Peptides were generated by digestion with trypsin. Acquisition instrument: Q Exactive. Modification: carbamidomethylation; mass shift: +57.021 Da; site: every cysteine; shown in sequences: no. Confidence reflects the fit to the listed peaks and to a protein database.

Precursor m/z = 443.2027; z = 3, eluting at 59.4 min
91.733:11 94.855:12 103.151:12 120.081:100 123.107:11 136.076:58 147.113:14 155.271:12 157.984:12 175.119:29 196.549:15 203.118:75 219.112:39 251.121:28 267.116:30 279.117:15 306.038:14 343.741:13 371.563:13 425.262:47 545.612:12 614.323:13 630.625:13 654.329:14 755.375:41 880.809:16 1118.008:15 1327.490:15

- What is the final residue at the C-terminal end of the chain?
  R (arginine).

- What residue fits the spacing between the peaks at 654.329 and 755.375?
  Measured gap 101.046 versus residue mass 101.048: a match to threonine (T).

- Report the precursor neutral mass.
  The value is 1326.586 Da, the product of (m/z − 1.00728) and 3.

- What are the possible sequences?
  FMYMTNDLHR 99%

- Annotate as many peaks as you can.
  120.081 → imm F
136.076 → imm Y
175.119 → y1
251.121 → a2
279.117 → b2
425.262 → y3
654.329 → y5
755.375 → y6

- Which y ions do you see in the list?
  y1, y3, y5 and y6.

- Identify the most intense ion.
  mz=120.081; ion=imm F; description=the immonium ion of phenylalanine

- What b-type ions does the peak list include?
  b2.

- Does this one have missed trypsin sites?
  Missed cleavages: none.